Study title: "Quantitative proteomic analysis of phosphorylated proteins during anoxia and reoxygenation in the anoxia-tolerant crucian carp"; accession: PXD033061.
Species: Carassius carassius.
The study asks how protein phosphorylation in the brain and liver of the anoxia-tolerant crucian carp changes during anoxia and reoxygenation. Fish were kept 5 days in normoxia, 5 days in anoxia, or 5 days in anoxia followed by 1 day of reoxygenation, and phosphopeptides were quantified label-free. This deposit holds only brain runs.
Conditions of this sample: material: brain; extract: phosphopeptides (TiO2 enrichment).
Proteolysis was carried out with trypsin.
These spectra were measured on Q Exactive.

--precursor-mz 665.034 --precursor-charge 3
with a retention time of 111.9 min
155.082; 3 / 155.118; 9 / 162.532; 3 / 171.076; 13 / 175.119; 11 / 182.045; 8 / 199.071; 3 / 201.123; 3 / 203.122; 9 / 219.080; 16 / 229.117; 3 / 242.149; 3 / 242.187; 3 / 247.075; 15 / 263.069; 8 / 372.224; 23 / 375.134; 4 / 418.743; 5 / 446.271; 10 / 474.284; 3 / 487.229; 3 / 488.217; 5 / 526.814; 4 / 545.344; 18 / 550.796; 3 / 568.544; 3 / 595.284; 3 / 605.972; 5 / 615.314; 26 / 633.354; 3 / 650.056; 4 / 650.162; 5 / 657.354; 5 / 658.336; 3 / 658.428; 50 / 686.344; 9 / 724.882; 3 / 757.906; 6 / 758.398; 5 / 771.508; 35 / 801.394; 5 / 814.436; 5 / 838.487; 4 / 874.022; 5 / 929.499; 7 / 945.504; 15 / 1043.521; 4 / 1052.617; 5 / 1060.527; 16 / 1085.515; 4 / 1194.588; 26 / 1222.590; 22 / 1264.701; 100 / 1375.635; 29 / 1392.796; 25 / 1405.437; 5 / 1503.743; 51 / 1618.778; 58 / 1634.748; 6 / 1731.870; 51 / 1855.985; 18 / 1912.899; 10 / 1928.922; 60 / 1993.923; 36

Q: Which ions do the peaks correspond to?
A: 175.12 [y1] | 446.27 [y4] | 545.34 [y5] | 658.43 [y6] | 771.51 [y7] | 1052.62 [y10] | 526.81 [y10++] | 1264.70 [y12] | 1392.80 [y13] | 838.49 [y16++] | 874.02 [y17++] | 247.08 [b2] | 375.13 [b4] | 488.22 [b5] | 1222.59 [b12] | 724.88 [b14++] | 219.08 [a2] | 1194.59 [a12] | 242.15 [internal AGL]

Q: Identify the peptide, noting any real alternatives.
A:
1. DMAGLLKPDSGHLLVSALR 99%
Likely co-fragmented peptide: C(cam)QTHVLVLVVHGGNILDLAGGEPGAK/4 at m/z 664.36, with 372.22 [y4] | 615.31 [y7] | 686.34 [y8] | 1855.99 [b17]